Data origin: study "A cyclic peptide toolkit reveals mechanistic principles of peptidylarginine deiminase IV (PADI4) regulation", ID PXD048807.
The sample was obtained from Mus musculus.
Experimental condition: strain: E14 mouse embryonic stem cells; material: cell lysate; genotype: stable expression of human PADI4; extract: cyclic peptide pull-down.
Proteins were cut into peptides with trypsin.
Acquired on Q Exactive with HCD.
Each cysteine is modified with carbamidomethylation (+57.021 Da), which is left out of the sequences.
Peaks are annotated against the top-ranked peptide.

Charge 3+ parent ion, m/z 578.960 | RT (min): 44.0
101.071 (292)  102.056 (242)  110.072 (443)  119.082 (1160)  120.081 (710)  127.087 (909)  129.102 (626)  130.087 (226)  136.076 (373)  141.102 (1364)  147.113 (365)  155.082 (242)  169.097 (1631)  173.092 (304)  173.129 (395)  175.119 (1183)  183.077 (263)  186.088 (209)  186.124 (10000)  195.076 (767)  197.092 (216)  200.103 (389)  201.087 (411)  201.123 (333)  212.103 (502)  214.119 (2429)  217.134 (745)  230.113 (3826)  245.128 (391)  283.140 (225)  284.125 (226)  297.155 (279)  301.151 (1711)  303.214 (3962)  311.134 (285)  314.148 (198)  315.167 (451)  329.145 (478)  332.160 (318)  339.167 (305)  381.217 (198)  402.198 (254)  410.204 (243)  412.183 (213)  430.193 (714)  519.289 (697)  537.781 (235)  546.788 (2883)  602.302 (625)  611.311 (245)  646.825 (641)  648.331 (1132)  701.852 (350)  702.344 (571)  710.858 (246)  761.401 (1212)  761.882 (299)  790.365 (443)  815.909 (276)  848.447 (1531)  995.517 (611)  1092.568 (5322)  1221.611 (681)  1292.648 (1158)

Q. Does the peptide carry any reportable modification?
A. No modification to report.

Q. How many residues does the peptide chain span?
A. It contains 15 residues.

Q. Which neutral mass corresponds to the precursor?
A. Taking the proton mass 1.00728 off the m/z and then multiplying by 3 gives 1733.858 Da.

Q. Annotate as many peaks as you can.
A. 101.071 = imm Q; 102.056 = imm E; 120.081 = imm F; 173.092 = internal AE-CO; 173.129 = internal VT-CO; 175.119 = y1+; 183.077 = internal AE-H2O; 186.124 = a2+; 197.092 = b2-NH3+; 200.103 = internal QA; 201.087 = internal AE; 201.123 = internal VT; 212.103 = internal TQ-H2O; 214.119 = b2+; 217.134 = internal PF-CO; 230.113 = internal TQ; 245.128 = internal PF; 283.140 = internal TQA-H2O; 297.155 = b3-H2O+; 301.151 = internal TQA; 303.214 = y2+; 311.134 = internal QAE-H2O; 314.148 = internal PFS-H2O; 315.167 = b3+; 329.145 = internal QAE; 332.160 = internal PFS; 430.193 = internal TQAE; 519.289 = y4+; 537.781 = y9-H2O++; 546.788 = y9++; 602.302 = y10-H2O++; 611.311 = y10++; 646.825 = y11++; 648.331 = y5+; 701.852 = y12-H2O++; 702.344 = y12-NH3++; 710.858 = y12++; 848.447 = y7+; 995.517 = y8+; 1092.568 = y9+; 1221.611 = y10+; 1292.648 = y11+

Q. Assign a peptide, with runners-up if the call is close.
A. {"NVTQAEPFSLETDKR": 0.99}

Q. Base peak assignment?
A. The peak at m/z 186.124 is assigned to a2+, which represents the first 2 residues (NV), charge 1+, minus CO.

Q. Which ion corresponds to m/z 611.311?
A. It is y10++ at m/z 611.311: the last 10 residues (EPFSLETDKR), charge 2+.

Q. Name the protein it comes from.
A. Targeting protein for Xklp2 (Tpx2, A2APB8), residues 585 to 599.

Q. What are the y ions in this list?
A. y1, y2, y4, y5, y7, y8, y9, y10, y11 and y12.